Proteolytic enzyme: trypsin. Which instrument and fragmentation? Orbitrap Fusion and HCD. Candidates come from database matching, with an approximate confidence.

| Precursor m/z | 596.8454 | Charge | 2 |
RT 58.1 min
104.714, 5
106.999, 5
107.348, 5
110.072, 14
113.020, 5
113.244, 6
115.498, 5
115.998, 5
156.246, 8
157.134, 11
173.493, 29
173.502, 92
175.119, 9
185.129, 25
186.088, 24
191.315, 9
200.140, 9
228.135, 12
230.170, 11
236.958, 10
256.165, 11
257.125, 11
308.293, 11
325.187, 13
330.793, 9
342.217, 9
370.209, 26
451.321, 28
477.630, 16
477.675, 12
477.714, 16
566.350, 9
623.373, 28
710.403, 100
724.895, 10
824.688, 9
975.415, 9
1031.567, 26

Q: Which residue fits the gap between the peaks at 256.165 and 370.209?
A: Observed difference: 114.044. Matching residue: asparagine (N). Residue mass: 114.043.

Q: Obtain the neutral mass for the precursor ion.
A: 1191.676 Da, calculated as (m/z − 1.00728) × 2.

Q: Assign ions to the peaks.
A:
157.13: a2
185.13: b2
256.17: b3
257.13: internal AAN
342.22: a4
370.21: b4
451.32: y1
566.35: y2
623.37: y3
710.40: y4

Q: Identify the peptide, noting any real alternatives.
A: LAANISGDK(tmtpro) (confidence 99%)

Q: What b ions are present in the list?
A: b2, b3 and b4.

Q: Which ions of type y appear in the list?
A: y1, y2, y3 and y4.

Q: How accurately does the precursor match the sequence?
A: With a calculated m/z of 596.8465, the error comes to -1.8 ppm.